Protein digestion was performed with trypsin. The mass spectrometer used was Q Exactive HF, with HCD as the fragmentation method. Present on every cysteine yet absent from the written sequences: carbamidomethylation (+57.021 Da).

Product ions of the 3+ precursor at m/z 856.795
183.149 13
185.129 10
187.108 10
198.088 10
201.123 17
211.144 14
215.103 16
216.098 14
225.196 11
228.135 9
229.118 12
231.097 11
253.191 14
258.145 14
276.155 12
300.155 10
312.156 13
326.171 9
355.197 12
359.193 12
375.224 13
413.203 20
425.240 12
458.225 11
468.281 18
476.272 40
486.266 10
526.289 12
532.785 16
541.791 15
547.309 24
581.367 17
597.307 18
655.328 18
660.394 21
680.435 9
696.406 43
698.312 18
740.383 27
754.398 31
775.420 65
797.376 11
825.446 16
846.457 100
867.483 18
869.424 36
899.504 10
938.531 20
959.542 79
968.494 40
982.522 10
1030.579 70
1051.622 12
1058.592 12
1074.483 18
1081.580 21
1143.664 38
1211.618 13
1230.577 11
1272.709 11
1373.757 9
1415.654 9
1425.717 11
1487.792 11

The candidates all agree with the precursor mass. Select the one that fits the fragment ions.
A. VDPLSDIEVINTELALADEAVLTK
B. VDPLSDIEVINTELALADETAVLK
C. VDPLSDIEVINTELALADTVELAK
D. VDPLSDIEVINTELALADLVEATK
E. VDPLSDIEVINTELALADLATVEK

Selected: E, VDPLSDIEVINTELALADLATVEK. Matching b and y ions: 17 for A, 17 for B, 17 for C, 18 for D and 21 for E.

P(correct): 99%
Explained peaks: y8 (846.46), y9 (959.54), y10 (1030.58), y7 (775.42), y4 (476.27), b9 (968.49), y11 (1143.66), b8 (869.42), b7 (740.38), y5 (547.31), y6 (660.39), b10 (1081.58), DPLS internal (413.20), PLSDIE internal (655.33), LS internal (201.12), b2 (215.10), y2-H2O (258.15), NT internal (216.10), PL internal (211.14), b3 (312.16), PL-CO internal (183.15), y3 (375.22), y2 (276.16), b4 (425.24), PLSDI internal (526.29), DI internal (229.12), b13 (1425.72), TE internal (231.10), y12 (1272.71), INTE internal (458.23), y14 (1487.79), a2 (187.11), LAD internal (300.16), NT-H2O internal (198.09), LA internal (185.13), DPL internal (326.17), IN internal (228.14), y13 (1373.76)